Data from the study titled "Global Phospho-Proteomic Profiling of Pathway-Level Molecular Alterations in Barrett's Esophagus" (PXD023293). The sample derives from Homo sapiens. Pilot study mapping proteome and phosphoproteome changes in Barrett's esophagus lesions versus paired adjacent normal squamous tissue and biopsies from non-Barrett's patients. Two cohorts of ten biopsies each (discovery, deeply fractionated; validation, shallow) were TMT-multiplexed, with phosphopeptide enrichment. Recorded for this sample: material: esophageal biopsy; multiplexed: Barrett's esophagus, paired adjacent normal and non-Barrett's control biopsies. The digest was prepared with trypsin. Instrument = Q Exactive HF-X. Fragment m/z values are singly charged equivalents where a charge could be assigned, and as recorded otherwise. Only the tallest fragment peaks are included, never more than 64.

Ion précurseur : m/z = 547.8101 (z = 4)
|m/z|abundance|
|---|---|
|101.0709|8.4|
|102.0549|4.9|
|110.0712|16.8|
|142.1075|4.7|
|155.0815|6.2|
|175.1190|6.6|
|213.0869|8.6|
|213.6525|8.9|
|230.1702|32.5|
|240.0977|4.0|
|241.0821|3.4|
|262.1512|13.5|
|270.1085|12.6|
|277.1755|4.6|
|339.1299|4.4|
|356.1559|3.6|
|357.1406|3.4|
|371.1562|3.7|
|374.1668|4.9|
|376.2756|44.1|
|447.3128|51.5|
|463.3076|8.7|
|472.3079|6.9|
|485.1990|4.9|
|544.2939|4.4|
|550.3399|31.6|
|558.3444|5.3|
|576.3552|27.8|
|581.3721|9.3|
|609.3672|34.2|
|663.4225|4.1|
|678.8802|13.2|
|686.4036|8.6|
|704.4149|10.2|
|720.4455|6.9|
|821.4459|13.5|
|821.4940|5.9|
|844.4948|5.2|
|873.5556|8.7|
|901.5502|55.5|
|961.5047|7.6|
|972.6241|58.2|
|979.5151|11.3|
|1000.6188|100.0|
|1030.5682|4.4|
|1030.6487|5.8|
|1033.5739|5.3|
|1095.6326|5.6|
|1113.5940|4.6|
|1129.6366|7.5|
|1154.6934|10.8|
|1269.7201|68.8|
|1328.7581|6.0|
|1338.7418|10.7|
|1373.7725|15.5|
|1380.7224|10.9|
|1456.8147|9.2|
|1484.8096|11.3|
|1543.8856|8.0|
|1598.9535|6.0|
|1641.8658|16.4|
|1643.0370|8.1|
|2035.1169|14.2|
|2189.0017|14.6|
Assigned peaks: {"376.2756": "y1 +K[TMT6plex]", "447.3128": "y2 +A", "576.3552": "y3 +E", "704.4149": "y4 +Q", "544.2939": "b3 +[TMT6plex]-GQE", "901.5502": "b4 +K[TMT6plex]", "1000.6188": "b5 +V", "1154.6934": "b7 +PG", "1269.7201": "b8 +D", "678.8802": "b9(2+) +S", "1484.8096": "b10 +Q", "558.3444": "y3-18", "686.4036": "y4-18", "1338.7418": "b9-18", "873.5556": "a4", "972.6241": "a5", "1456.8147": "a10", "155.0815": "int(PG)", "270.1085": "int(PGD)", "357.1406": "int(PGDS)", "485.1990": "int(PGDSQ)", "101.0709": "immonium Q", "102.0549": "immonium E", "230.1702": "intact tag"}
Likeliest peptide: [TMT6plex]-GQEK[TMT6plex]VPGDSQQEAK[TMT6plex] (0.99)
Share of listed intensity explained: 61% | Cleavages seen: 10 of 13 | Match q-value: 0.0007 | From protein: Breast carcinoma-amplified sequence 1 (BCAS1, O75363) | Position in protein: 203-216 | Taxon: Homo sapiens | Observed mass: 2187.211 Da | Residues the ladder does not order: G1-E3, P6-G7